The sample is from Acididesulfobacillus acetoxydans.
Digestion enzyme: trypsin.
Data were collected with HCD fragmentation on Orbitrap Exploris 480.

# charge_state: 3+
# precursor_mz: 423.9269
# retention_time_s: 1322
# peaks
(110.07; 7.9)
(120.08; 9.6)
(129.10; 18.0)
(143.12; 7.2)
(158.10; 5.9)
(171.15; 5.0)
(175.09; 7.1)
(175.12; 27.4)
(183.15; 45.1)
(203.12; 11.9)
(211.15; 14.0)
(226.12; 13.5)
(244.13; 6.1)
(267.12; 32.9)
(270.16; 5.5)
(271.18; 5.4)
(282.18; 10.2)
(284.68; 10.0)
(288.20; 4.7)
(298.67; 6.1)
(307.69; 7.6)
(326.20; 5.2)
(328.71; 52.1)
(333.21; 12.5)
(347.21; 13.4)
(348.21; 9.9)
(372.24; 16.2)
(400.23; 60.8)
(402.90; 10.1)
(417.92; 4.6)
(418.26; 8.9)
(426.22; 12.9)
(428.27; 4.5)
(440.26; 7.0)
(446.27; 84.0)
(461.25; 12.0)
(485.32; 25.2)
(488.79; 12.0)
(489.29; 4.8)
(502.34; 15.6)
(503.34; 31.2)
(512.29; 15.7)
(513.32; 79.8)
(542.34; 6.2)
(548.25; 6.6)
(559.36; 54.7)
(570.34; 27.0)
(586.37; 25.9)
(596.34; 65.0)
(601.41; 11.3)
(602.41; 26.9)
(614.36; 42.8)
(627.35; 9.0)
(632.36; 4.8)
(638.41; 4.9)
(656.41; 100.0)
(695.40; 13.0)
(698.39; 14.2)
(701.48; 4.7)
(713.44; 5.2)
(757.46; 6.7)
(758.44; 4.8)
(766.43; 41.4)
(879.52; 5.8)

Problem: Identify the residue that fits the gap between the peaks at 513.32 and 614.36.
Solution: A residue mass of 101.05, that of threonine (T), matches the observed gap of 101.04.

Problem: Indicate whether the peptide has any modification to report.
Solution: Nope.

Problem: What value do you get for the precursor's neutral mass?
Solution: First m/z − 1.00728, then × 3: 1268.759 Da.

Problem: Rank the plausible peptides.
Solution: RGSVLTPLGTLR
Confidence in the match: 99%

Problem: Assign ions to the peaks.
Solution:
175.12 y1
288.20 y2
446.27 y4
559.36 y5
656.41 y6
328.71 y6++
757.46 y7
400.23 b4
513.32 b5
614.36 b6
307.69 b6++
158.10 y1-NH3
271.18 y2-NH3
428.27 y4-H2O
347.21 b7-H2O++
372.24 a4
485.32 a5
586.37 a6
417.92 parent-H2O+++
183.15 internal-PL-CO
211.15 internal-PL
226.12 internal-GSV-H2O
244.13 internal-GSV
Probable co-eluting peptide: M(ox)FPIAVGLNHR, 3+, precursor 424.23. Ions: y3 426.22, y6 695.40, y7 766.43, y8 879.52